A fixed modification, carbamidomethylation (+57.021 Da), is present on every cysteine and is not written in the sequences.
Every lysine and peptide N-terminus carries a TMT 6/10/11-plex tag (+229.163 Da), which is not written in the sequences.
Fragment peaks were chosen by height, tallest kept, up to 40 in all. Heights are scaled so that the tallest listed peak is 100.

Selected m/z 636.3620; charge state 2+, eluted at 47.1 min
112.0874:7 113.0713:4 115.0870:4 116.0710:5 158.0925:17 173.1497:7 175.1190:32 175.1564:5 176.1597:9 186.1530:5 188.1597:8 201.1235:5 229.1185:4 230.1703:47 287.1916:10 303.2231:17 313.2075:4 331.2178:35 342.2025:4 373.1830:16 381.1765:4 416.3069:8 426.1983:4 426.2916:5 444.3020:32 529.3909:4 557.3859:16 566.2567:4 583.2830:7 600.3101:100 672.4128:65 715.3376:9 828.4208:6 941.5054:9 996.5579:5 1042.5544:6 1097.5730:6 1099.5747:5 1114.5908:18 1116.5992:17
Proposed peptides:
  TLLDID(-18.01)NTR	very likely
Intensity explained: 79% | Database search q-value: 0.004 | Protein's organism: Homo sapiens | Observed mass: 1270.709 Da | Order not shown by the fragments: I5-N7
Annotation:
m/z 112.0874: imm. R-NH3
m/z 158.0925: y1-NH3+
m/z 175.1190: y1+
m/z 201.1235: internal LD-CO
m/z 229.1185: internal LD
m/z 230.1703: whole tag
m/z 303.2231: a1+
m/z 331.2178: b1+
m/z 342.2025: internal LLD
m/z 373.1830: y3-NH3+
m/z 416.3069: a2+
m/z 426.1983: internal ID(-18.01)NT
m/z 426.2916: b2-H2O+
m/z 444.3020: b2+
m/z 529.3909: a3+
m/z 557.3859: b3+
m/z 583.2830: y5-NH3+
m/z 600.3101: y5+
m/z 672.4128: b4+
m/z 715.3376: y6+
m/z 828.4208: y7+
m/z 941.5054: y8+
m/z 996.5579: b7+

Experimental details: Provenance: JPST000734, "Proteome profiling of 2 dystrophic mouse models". Species: Mus musculus. Recorded for this sample: strain: C57BL/6 background; material: tibialis anterior muscle; health: mixed: healthy and Duchenne muscular dystrophy models; time: 16 weeks of age; multiplexed genotypes: wild type, mdx, mdx52 (3 mice each); fraction: IEF fraction 24. The peptides result from digestion with trypsin. The instrument in this experiment was Q Exactive; ions were fragmented by HCD.